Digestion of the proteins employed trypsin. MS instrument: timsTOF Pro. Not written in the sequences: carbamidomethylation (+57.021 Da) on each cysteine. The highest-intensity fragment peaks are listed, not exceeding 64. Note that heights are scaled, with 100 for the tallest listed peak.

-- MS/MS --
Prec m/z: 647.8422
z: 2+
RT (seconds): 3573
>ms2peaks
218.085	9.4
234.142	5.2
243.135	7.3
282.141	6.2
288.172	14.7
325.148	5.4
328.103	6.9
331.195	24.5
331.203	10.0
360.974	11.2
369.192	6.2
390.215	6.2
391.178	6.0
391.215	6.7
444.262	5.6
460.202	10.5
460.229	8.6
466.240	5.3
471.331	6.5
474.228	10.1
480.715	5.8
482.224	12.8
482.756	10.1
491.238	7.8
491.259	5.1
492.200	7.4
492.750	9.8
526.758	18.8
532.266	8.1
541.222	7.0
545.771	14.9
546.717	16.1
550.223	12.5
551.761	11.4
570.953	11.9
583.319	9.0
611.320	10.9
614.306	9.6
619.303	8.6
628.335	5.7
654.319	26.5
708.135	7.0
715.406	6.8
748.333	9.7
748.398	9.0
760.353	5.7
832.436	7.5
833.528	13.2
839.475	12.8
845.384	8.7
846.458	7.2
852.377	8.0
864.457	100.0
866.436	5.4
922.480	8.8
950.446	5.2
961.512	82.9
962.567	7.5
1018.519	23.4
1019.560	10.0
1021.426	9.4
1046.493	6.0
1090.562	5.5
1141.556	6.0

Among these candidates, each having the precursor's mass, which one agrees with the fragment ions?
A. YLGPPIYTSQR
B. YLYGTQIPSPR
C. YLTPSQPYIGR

Answer A: YLGPPIYTSQR. b and y ions matched to peaks: 6 for A, 1 for B and 2 for C.

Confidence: confident, 99%
Interpreted peaks: y_3 (390.215), y_4-NH3 (474.228), y_4 (491.259), y_5 (654.319), y_7-H2O (846.458), y_7 (864.457), y_8 (961.512), y_9 (1018.519)